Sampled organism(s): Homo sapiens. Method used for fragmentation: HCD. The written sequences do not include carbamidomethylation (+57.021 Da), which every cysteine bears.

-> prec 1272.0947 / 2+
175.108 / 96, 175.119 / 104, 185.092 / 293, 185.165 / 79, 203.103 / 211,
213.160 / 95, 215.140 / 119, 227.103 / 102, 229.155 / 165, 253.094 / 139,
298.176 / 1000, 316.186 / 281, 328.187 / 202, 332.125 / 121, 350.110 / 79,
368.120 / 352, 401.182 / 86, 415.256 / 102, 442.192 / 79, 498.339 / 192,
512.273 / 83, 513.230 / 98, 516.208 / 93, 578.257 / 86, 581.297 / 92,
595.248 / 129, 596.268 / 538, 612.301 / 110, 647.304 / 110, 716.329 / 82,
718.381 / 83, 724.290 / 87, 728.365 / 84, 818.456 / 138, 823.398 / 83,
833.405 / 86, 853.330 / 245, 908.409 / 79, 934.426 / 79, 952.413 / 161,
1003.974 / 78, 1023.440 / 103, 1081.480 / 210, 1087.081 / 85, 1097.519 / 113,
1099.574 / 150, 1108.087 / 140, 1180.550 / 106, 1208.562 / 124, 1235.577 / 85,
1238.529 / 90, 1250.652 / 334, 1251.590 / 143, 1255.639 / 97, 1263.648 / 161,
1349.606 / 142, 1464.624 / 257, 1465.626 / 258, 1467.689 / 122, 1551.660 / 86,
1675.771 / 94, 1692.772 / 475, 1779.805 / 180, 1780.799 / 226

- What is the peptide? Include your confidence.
  TTLVDSFSPESQAVEENIHDDPI (confidence 0.99)

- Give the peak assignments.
  175.108,a2
185.092,b2-H2O
185.165,internal-LV-CO
203.103,b2
213.160,internal-LV
215.140,internal-TL
227.103,internal-PE
229.155,y2
253.094,internal-HD
298.176,b3-H2O
316.186,b3
328.187,internal-LVD
368.120,internal-HDD
415.256,b4
442.192,internal-PESQ
512.273,b5-H2O
513.230,internal-PESQA
578.257,y5-H2O
596.268,y5
612.301,internal-PESQAV
823.398,y7
833.405,b8-H2O
934.426,y8-H2O
1081.480,y9
1180.550,y10
1251.590,y11
1692.772,y15
1779.805,y16
1780.799,y16 isotope

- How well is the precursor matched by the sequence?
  +1.5 ppm, based on a calculated m/z of 1272.0928.